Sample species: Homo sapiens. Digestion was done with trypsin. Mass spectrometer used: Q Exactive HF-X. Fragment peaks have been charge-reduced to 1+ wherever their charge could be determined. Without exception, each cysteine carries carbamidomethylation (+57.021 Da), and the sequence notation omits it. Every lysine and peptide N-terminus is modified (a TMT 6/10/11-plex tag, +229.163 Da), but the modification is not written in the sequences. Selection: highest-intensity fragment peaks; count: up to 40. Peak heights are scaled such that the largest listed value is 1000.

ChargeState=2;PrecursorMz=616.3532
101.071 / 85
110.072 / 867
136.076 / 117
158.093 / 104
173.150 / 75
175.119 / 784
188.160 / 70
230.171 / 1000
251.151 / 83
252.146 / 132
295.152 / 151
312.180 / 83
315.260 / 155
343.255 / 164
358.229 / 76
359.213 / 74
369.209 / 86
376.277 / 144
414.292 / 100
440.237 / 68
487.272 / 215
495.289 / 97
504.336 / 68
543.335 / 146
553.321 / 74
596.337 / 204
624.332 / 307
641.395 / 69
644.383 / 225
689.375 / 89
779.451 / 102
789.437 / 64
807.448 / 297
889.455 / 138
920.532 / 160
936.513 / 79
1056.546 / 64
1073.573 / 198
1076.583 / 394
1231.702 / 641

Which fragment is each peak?
| m/z | ion |
|---|---|
| 175.12 | y1 |
| 312.18 | y2 |
| 689.38 | y5 |
| 889.46 | y7 |
| 343.26 | b1 |
| 414.29 | b2 |
| 543.34 | b3 |
| 644.38 | b4 |
| 807.45 | b5 |
| 920.53 | b6 |
| 158.09 | y1-NH3 |
| 295.15 | y2-NH3 |
| 789.44 | b5-H2O |
| 315.26 | a1 |
| 779.45 | a5 |
| 1231.70 | parent |
| 251.15 | LH internal |
| 110.07 | immonium H |
| 136.08 | immonium Y |
| 230.17 | whole tag |

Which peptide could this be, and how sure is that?
LAETYLHR
Confidence: 99%
Next best: -

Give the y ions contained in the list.
y1, y2, y5 and y7.

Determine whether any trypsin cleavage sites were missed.
Missed cleavages: none.

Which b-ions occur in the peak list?
b1, b2, b3, b4, b5 and b6.

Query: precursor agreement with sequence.
The computed m/z is 616.3535; the error is therefore -0.4 ppm.